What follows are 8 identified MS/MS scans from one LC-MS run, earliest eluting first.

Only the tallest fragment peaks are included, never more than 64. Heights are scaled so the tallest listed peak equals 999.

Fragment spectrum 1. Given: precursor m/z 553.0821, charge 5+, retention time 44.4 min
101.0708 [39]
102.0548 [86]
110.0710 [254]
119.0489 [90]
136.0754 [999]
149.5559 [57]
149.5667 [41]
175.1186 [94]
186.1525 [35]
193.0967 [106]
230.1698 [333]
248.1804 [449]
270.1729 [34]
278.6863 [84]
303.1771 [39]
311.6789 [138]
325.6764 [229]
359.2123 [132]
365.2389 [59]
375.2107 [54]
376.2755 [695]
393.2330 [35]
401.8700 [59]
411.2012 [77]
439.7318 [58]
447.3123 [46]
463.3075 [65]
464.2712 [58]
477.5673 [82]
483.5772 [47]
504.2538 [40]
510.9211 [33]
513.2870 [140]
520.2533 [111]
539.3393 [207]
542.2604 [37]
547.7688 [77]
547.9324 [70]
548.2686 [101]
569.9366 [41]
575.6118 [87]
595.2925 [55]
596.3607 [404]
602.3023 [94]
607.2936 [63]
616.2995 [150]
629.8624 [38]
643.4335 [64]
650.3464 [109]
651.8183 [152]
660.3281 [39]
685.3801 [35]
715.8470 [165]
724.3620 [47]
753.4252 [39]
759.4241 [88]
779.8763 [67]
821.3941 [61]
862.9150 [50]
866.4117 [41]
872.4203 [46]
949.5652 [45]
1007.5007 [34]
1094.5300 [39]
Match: [TMT6plex]-EPGHVEESHAQQTTLEYGYK[TMT6plex] [99%]
Identified fragments:
imm. Q	101.0708
imm. E	102.0548
imm. H	110.0710
imm. Y	136.0754
tag ion	230.1698
y2^2+	270.1729
b4^2+	325.6764
b1	359.2123
b5^2+	375.2107
y1	376.2755
b9^3+	411.2012
b6^2+	439.7318
b11^3+	477.5673
b7^2+	504.2538
b3	513.2870
b12^3+	520.2533
y2	539.3393
b8^2+	547.7688
b8^2+ iso1	548.2686
y3	596.3607
b9-18^2+	607.2936
b9^2+	616.2995
b4	650.3464
b10^2+	651.8183
b11^2+	715.8470
y4	759.4241
b12^2+	779.8763
b13-18^2+	821.3941
b7	1007.5007
b8	1094.5300

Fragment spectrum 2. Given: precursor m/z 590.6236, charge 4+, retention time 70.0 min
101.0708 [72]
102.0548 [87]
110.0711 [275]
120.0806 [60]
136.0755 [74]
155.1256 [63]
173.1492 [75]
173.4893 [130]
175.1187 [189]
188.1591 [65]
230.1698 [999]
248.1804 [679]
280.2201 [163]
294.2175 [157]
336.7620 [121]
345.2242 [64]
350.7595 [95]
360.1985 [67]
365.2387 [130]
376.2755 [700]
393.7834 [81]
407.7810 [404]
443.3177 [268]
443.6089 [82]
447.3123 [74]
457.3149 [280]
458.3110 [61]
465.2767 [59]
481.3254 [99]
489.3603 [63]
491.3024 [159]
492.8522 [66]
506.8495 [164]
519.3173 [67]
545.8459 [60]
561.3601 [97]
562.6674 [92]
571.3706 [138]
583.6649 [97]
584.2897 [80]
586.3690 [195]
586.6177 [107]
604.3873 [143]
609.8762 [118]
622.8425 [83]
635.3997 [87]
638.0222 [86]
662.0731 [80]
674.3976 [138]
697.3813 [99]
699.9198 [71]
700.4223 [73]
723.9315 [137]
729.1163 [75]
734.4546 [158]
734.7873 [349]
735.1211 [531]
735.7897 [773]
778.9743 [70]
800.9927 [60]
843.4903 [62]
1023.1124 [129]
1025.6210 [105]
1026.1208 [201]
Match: [TMT6plex]-K[TMT6plex]LNVVEQEK[TMT6plex]IDK[TMT6plex] [99%]
Identified fragments:
imm. Q	101.0708
imm. E	102.0548
tag ion	230.1698
b1^2+	294.2175
b2^2+	350.7595
y1	376.2755
b3^2+	407.7810
b4^2+	457.3149
y4^2+	481.3254
y2	491.3024
b5^2+	506.8495
y5^2+	545.8459
b6^2+	571.3706
precursor-17^4+	586.3690
precursor-17^4+ iso1	586.6177
y3	604.3873
y6^2+	609.8762
b7^2+	635.3997
b11^3+	662.0731
y7^2+	674.3976
b8^2+	699.9198
b8^2+ iso1	700.4223
y8^2+	723.9315

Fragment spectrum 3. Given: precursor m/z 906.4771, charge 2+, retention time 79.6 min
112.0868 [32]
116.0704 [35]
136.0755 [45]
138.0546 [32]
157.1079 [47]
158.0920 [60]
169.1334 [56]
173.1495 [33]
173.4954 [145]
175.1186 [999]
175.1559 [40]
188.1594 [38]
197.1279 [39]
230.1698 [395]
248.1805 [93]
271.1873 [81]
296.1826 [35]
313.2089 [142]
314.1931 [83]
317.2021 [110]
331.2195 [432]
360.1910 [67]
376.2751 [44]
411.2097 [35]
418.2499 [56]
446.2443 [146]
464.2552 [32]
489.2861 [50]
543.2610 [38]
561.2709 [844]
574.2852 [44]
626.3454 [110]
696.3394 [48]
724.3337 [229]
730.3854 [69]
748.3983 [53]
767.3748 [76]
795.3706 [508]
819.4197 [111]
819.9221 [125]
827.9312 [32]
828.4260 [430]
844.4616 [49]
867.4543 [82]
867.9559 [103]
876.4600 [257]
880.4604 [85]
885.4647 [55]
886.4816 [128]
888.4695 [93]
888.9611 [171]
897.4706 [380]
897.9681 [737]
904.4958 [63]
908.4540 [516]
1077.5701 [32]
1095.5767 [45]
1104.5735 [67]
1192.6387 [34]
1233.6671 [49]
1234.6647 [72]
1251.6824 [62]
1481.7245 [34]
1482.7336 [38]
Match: [TMT6plex]-SEDYALPVYVDRR [99%]
Identified fragments:
imm. R-17	112.0868
imm. Y	136.0755
y1-18	157.1079
y1-17	158.0920
PV-28 internal	169.1334
y1	175.1186
PV internal	197.1279
tag ion	230.1698
y2-18	313.2089
y2-17	314.1931
b1	317.2021
y2	331.2195
PVY internal	360.1910
a2	418.2499
b2	446.2443
b3-18	543.2610
b3	561.2709
PVYVD internal	574.2852
y10^2+	626.3454
a4	696.3394
b4	724.3337
PVYVDR internal	730.3854
a5	767.3748
b5	795.3706
b12^2+	819.4197
b12^2+ iso1	819.9221
a6	880.4604
y7-18	886.4816
precursor-18^2+	897.4706
precursor-17^2+	897.9681
y7	904.4958
b6	908.4540
b8	1104.5735
y10-18	1233.6671
y10-17	1234.6647
y10	1251.6824
b11	1481.7245
b11 iso1	1482.7336

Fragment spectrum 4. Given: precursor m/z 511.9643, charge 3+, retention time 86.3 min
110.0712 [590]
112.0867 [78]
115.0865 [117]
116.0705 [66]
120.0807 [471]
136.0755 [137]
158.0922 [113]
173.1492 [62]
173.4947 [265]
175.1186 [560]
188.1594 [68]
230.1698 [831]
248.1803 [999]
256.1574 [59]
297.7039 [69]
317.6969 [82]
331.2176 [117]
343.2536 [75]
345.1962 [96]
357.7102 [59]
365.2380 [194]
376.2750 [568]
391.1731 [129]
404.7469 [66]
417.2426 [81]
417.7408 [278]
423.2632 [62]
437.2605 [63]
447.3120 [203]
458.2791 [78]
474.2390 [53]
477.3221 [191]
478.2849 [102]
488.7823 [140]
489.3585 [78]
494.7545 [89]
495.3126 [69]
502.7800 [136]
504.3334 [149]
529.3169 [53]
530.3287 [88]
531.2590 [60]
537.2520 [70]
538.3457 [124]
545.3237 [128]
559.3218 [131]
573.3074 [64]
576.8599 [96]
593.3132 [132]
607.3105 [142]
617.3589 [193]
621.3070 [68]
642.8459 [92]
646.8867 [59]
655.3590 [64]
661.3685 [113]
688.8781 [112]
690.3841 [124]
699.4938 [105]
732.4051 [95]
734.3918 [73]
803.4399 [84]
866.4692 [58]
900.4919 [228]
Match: [TMT6plex]-TFRPAAMLIER [99%]
Identified fragments:
imm. R-17	112.0867
imm. F	120.0807
y1-17	158.0922
y1	175.1186
tag ion	230.1698
b3^2+	317.6969
b1	331.2176
b4-17^2+	357.7102
y3	417.2426
b6^2+	437.2605
b2	478.2849
b7^2+	502.7800
y4	530.3287
b8^2+	559.3218
b3-17	617.3589
y5	661.3685
y6	732.4051
y7	803.4399
y8	900.4919

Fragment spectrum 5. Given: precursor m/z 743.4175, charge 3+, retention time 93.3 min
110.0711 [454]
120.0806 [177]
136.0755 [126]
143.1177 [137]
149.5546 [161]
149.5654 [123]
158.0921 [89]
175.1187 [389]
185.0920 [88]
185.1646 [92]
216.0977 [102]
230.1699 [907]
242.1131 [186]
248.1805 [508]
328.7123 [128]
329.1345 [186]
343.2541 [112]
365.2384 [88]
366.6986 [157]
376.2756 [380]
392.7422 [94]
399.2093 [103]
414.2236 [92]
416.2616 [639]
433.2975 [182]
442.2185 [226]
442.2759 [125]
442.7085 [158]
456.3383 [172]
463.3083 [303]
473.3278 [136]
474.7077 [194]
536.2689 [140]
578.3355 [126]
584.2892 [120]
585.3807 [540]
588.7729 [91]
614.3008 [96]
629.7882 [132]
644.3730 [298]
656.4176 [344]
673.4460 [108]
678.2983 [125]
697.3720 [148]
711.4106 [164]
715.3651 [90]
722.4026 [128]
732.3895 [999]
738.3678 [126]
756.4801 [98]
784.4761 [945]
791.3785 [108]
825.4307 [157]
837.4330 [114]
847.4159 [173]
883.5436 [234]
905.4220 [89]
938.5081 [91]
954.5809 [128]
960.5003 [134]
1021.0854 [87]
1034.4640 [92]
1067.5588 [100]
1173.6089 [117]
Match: [TMT6plex]-LLEAQVATGGVIDPVHSHR [99%]
Identified fragments:
imm. H	110.0711
y1-17	158.0921
y1	175.1187
TGG internal	216.0977
tag ion	230.1699
b1	343.2541
y6^2+	366.6986
y3	399.2093
b2	456.3383
y4	536.2689
b3	585.3807
b4	656.4176
y6-17	715.3651
y6	732.3895
a5	756.4801
b5	784.4761
y7	847.4159
b6	883.5436
b7	954.5809
y8	960.5003
y11	1173.6089

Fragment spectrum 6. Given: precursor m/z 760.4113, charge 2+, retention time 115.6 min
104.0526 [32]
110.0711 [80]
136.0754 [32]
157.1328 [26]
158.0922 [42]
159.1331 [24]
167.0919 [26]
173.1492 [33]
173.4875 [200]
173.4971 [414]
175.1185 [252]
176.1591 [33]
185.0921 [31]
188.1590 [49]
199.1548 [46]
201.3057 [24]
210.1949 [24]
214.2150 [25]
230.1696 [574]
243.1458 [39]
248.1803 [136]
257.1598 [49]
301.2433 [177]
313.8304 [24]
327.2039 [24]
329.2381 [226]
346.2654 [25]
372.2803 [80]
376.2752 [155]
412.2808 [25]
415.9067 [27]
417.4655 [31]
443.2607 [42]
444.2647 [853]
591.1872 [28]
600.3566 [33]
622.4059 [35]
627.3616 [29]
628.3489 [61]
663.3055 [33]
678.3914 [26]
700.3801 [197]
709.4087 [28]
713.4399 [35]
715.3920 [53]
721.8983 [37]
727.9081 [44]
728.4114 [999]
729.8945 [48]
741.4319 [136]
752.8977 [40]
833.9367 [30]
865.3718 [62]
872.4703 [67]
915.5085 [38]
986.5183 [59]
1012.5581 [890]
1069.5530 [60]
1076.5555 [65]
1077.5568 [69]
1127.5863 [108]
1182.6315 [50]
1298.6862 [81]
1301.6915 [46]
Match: [TMT6plex]-VDPSIMGGM[Oxidation]IVR [98%]
Identified fragments:
imm. M	104.0526
y1-17	158.0922
y1	175.1185
tag ion	230.1696
y2-17	257.1598
a1	301.2433
b1	329.2381
b2	444.2647
a4	600.3566
b4	628.3489
a5	713.4399
y7-64	715.3920
precursor-64^2+	728.4114
b5	741.4319
b6	872.4703
y9-64	915.5085
b8	986.5183
y10-64	1012.5581
b9-64	1069.5530
y10	1076.5555
y10 iso1	1077.5568
y11-64	1127.5863
b10-64	1182.6315

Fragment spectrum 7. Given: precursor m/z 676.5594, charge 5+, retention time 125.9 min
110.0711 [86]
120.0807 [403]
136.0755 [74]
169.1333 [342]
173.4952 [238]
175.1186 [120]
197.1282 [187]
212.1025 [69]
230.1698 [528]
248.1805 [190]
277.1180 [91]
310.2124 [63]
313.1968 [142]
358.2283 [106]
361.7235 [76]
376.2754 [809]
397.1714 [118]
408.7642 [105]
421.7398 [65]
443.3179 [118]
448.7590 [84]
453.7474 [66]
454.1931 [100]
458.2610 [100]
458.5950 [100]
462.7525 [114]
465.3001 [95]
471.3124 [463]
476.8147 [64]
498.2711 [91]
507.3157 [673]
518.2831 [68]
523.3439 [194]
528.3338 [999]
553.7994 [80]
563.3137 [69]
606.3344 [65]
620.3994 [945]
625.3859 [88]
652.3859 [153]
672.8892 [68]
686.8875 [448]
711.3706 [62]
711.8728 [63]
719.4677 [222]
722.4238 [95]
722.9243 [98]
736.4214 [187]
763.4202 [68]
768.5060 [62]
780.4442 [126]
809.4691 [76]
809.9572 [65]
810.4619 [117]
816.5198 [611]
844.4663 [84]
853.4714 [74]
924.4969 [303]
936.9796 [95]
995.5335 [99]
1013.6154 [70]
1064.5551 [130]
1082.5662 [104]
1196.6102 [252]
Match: [TMT6plex]-K[TMT6plex]RADGANSNVFSM[Oxidation]FEQTQIQEFK[TMT6plex] [90%]
Identified fragments:
imm. F	120.0807
tag ion	230.1698
y1	376.2754
b9^3+	458.2610
b9^3+ iso1	458.5950
b4^2+	465.3001
y2	523.3439
y3	652.3859
b9^2+	686.8875
b10^2+	736.4214
y4-17	763.4202
y4	780.4442
b11^2+	809.9572
b11^2+ iso1	810.4619
b12-18^2+	844.4663
b12^2+	853.4714

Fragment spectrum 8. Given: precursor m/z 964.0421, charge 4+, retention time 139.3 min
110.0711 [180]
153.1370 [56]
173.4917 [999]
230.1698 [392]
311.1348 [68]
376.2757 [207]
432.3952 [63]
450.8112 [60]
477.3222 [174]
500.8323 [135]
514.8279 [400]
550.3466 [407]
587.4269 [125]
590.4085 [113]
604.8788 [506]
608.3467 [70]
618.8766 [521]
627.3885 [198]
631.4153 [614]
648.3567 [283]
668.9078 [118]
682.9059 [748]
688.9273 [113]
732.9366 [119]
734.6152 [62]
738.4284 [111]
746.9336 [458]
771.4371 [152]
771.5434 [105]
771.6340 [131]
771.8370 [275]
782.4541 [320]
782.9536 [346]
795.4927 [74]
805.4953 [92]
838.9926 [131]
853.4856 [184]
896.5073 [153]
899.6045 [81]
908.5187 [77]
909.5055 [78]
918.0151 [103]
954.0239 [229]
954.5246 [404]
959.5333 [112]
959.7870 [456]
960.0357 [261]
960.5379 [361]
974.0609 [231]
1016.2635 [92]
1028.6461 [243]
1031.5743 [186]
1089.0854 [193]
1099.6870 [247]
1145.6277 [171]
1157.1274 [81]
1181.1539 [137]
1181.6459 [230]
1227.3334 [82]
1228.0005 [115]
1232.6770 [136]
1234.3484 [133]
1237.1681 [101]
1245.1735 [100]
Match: [TMT6plex]-K[TMT6plex]ALQEAHQQALDDLQAEEDK[TMT6plex]VNTLTK[TMT6plex] [99%]
Identified fragments:
imm. H	110.0711
tag ion	230.1698
y1	376.2757
y2	477.3222
b5^2+	514.8279
b6^2+	550.3466
b1	587.4269
y3	590.4085
b7^2+	618.8766
y7^2+	631.4153
b8^2+	682.9059
y8^2+	688.9273
b9-17^2+	738.4284
b9^2+	746.9336
b3	771.5434
b10^2+	782.4541
b10^2+ iso1	782.9536
y5	805.4953
b11^2+	838.9926
y11^2+	853.4856
b12^2+	896.5073
b4	899.6045
y12-18^2+	908.5187
b13^2+	954.0239
b13^2+ iso1	954.5246
precursor-18^4+	959.5333
precursor-17^4+	959.7870
precursor-17^4+ iso1	960.0357
y13^2+	974.0609
b5	1028.6461
y14^2+	1031.5743
y15^2+	1089.0854
b6	1099.6870
y16^2+	1145.6277
y17^2+	1181.1539
y17^2+ iso1	1181.6459
y18^2+	1245.1735

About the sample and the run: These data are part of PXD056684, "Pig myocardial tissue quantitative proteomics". The sample material stems from Sus scrofa domesticus. Conditions of this sample: strain: Large White; material: myocardial tissue. Proteolysis: trypsin. Note that the data were acquired on Orbitrap Fusion with HCD fragmentation.